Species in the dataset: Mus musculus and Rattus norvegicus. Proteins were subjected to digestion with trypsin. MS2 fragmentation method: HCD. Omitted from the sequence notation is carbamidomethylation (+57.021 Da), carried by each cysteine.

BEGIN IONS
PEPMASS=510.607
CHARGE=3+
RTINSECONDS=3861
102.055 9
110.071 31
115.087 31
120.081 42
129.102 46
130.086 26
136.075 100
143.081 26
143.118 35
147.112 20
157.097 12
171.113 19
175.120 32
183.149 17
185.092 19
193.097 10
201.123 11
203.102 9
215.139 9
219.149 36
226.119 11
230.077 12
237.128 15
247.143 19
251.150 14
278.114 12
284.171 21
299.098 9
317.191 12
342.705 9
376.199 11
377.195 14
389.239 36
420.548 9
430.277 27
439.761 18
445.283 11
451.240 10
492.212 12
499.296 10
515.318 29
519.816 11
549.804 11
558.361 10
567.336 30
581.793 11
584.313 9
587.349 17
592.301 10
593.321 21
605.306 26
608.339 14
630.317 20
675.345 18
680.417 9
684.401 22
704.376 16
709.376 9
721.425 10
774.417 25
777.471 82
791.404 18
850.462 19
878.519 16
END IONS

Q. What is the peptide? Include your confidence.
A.
- AATTSGYTPLHLAAR (0.99)

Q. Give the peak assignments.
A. H immonium (110.071) | a2 (115.087) | Y immonium (136.075) | b2 (143.081) | y1 (175.120) | TT-H2O internal (185.092) | TT internal (203.102) | b3-H2O (226.119) | LH internal (251.150) | y5++ (284.171) | y3 (317.191) | y7++ (389.239) | y4 (430.277) | y8++ (439.761) | y10++ (549.804) | y5 (567.336) | y11-H2O++ (584.313) | y11++ (593.321) | y6 (680.417) | y7 (777.471) | y8 (878.519)

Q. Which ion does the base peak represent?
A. The annotation at m/z 136.075 is Y immonium, which stands for the immonium ion of tyrosine.

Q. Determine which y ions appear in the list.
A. y1, y3, y4, y5, y6, y7, y8, y10 and y11.

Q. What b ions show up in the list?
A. b2.